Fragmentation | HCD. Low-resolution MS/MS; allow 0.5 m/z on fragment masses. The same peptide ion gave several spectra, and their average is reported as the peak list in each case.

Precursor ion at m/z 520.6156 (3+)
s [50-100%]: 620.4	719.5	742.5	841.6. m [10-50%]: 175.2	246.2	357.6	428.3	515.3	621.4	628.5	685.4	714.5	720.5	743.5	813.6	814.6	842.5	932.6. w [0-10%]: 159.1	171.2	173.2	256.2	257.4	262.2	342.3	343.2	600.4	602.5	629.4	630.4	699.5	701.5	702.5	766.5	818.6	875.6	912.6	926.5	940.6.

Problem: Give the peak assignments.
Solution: 175.2 (y1); 246.2 (y2); 256.2 (b2); 342.3 (y3-NH3); 428.3 (b4); 515.3 (b5); 600.4 (a6); 602.5 (y5-H2O); 620.4 (y5); 621.4 (y5 13C); 628.5 (b6); 629.4 (b6 13C); 685.4 (b7); 701.5 (y6-H2O); 714.5 (a8); 719.5 (y6); 720.5 (y6 13C); 742.5 (b8); 743.5 (b8 13C); 818.6 (y7); 841.6 (b9); 842.5 (b9 13C); 875.6 (y8); 932.6 (y9); 940.6 (b10)

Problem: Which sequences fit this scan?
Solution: VRGDSIGGVVTC(+57.02)IAR, probability 99%

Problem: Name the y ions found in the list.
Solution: y1, y2, y5, y6, y7, y8 and y9.

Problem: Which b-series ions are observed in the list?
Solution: b2, b4, b5, b6, b7, b8, b9 and b10.

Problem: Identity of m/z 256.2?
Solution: m/z 256.2 = b2; the first 2 residues (VR), charge 1+.